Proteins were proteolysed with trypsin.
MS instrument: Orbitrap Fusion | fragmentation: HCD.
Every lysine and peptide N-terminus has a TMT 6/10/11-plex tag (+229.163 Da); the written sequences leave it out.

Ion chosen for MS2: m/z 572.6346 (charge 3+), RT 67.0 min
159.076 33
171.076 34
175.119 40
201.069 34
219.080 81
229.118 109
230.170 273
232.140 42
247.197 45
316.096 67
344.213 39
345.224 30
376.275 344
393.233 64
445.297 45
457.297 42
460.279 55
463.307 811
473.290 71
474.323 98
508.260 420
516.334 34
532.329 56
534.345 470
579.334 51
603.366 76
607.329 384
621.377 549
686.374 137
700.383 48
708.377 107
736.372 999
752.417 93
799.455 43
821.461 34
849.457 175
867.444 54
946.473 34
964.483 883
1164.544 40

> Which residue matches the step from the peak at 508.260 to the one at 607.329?
With a residue mass of 99.068, valine (V) matches the gap of 99.069.

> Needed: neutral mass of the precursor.
The m/z less the proton mass (1.00728), all multiplied by 3, is 1714.882 Da.

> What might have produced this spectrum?
YDVELDMSASK (confidence 99%)

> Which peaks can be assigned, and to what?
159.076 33 internal SA
171.076 34 ?
175.119 40 ?
201.069 34 internal MS-H2O
219.080 81 internal MS
229.118 109 internal VE
230.170 273 whole tag
232.140 42 ?
247.197 45 ?
316.096 67 ?
344.213 39 ?
345.224 30 ?
376.275 344 y1
393.233 64 b1
445.297 45 y2-H2O
457.297 42 ?
460.279 55 ?
463.307 811 y2
473.290 71 ?
474.323 98 ?
508.260 420 b2
516.334 34 y3-H2O
532.329 56 ?
534.345 470 y3
579.334 51 a3
603.366 76 y4-H2O
607.329 384 b3
621.377 549 y4
686.374 137 ?
700.383 48 ?
708.377 107 a4
736.372 999 b4
752.417 93 y5
799.455 43 ?
821.461 34 a5
849.457 175 b5
867.444 54 y6
946.473 34 b6-H2O
964.483 883 b6
1164.544 40 b8-H2O

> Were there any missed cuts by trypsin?
Zero.

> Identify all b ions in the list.
b1, b2, b3, b4, b5 and b6.